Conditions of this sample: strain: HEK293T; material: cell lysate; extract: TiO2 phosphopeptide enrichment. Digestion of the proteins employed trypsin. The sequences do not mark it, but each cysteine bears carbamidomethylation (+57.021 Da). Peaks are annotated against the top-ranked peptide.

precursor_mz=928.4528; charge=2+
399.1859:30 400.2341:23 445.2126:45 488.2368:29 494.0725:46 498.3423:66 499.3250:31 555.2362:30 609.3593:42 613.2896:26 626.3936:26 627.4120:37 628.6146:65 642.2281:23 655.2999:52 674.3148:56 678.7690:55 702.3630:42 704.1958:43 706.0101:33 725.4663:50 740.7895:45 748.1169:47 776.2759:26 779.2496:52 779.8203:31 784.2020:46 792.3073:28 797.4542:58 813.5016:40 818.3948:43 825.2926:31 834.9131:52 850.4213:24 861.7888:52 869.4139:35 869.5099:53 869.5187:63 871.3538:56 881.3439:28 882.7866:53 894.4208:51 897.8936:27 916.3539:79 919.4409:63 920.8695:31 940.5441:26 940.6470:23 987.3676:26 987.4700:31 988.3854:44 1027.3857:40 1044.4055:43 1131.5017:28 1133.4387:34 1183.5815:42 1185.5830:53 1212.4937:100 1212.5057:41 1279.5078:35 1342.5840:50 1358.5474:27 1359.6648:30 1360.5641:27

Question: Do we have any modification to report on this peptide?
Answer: Yes, it has phosphorylation on Y7.

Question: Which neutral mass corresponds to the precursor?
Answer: With 1.00728 as the proton mass, (m/z − 1.00728) × 2 = 1854.891 Da.

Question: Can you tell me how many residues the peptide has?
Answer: 16 residues in total.

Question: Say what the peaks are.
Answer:
* 498.3423 = y4
* 626.3936 = y5 +Q
* 725.4663 = y6 +V
* 869.5187 = y8 +GS
* 940.5441 = y9 +A
* 1183.5815 = y10 +Y(ph)
* 445.2126 = b4
* 916.3539 = b7 +DIY(ph)
* 987.3676 = b8 +A
* 1044.4055 = b9 +G
* 1358.5474 = b12 +SVQ
* 655.2999 = b6-H2O
* 1027.3857 = b9-NH3
* 1212.4937 = b11-H2O
* 919.4409 = precursor-H2O^2+

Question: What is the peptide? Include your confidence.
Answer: STQQDIY(ph)AGSVQPILR (prob. 0.99)

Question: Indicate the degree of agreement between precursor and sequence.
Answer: The theoretical m/z is 928.4511, which gives an error of +1.8 ppm.

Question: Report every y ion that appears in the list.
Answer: y4, y5, y6, y8, y9 and y10.